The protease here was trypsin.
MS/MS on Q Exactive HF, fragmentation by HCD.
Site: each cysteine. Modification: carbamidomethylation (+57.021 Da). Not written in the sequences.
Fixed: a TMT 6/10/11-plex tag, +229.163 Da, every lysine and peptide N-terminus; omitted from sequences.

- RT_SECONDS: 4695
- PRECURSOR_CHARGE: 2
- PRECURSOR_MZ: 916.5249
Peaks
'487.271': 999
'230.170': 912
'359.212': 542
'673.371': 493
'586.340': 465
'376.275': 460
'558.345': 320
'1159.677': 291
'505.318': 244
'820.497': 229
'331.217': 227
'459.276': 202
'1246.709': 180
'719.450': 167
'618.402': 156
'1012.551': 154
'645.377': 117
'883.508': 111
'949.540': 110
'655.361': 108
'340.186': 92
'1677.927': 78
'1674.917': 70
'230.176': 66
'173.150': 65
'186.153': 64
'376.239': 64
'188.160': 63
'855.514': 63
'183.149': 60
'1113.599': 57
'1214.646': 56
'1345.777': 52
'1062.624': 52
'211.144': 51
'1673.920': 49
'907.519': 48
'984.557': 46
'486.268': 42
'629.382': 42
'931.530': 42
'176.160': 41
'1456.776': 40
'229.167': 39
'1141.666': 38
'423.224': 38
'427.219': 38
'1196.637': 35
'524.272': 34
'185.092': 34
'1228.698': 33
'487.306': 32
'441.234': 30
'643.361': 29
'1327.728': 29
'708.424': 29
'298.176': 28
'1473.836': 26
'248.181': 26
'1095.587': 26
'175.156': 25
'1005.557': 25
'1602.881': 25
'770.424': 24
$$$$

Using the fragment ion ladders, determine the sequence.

The precursor ion at m/z 916.5249 carries charge 2+, so its neutral mass is 1831.035 Da.

y series, read from the C-terminus, beginning at water plus a proton (19.018):
y1 376.275: +357.257 = K(+229.16)
y2 505.318: +129.043 = E
y3 618.402: +113.084 = L/I
y4 719.450: +101.048 = T
y5 820.497: +101.047 = T
y6 949.540: +129.043 = E
y7 1062.624: +113.084 = L/I
y8 1159.677: +97.053 = P
y9 1246.709: +87.032 = S
y10 1345.777: +99.068 = V
y11 1473.836: +128.059 = Q
From the end of the y ladder to the whole peptide (MH+): 358.21 = E with the terminal +229.16

The b series goes from the N-terminus, and its starting value is a proton (1.007):
b1 359.212: +358.205 = E with the terminal +229.16
b2 487.271: +128.059 = Q
b3 586.340: +99.069 = V
b4 673.371: +87.031 = S
b5 770.424: +97.053 = P
b6 883.508: +113.084 = L/I
b7 1012.551: +129.043 = E
b8 1113.599: +101.048 = T
b9 1214.646: +101.047 = T
b10 1327.728: +113.082 = L/I
b11 1456.776: +129.048 = E
MH+ - H2O - last b ion: 357.26 = K(+229.16)

The assignment is EQVSPLETTLEK, and calculation gives its mass as 1831.034 Da. The masses do not tell L from I, so that choice is not read from the ladders.

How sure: 99%
Explained peaks: {"y1": 376.28, "y2": 505.32, "y3": 618.40, "y4": 719.45, "y5": 820.50, "y6": 949.54, "y7": 1062.62, "y8": 1159.68, "y9": 1246.71, "y10": 1345.78, "y11": 1473.84, "b1": 359.21, "b2": 487.27, "b3": 586.34, "b4": 673.37, "b5": 770.42, "b6": 883.51, "b7": 1012.55, "b8": 1113.60, "b9": 1214.65, "b10": 1327.73, "b11": 1456.78, "y2-H2O": 487.31, "y6-H2O": 931.53, "y8-H2O": 1141.67, "y9-H2O": 1228.70, "b4-H2O": 655.36, "b8-H2O": 1095.59, "b9-H2O": 1196.64, "a1": 331.22, "a2": 459.28, "a3": 558.35, "a4": 645.38, "a6": 855.51, "a7": 984.56, "precursor-H2O²⁺": 907.52, "PL-CO internal": 183.15, "SP internal": 185.09, "PL internal": 211.14, "SPL internal": 298.18, "PLE internal": 340.19, "SPLE internal": 427.22, "PLET internal": 441.23, "whole tag": 230.17}